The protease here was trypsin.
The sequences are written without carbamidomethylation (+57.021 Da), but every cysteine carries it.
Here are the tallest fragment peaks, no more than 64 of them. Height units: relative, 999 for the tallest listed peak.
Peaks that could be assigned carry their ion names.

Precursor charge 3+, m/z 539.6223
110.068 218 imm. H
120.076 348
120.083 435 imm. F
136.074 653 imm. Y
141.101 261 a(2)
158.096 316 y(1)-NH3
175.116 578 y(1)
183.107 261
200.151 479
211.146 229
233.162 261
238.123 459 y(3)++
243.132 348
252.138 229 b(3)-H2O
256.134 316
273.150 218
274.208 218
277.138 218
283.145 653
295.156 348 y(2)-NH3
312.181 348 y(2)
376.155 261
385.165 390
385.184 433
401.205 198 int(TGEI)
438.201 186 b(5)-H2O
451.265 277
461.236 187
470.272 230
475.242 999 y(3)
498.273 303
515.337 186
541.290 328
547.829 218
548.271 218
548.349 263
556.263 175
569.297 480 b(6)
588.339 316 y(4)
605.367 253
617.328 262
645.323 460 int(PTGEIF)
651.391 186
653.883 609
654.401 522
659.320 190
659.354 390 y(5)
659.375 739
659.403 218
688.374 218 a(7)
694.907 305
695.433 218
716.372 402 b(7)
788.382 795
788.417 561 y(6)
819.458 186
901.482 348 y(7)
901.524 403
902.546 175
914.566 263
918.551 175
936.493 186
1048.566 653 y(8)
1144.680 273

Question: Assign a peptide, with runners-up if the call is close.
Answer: APTGEIFLEAIYHR, 0.99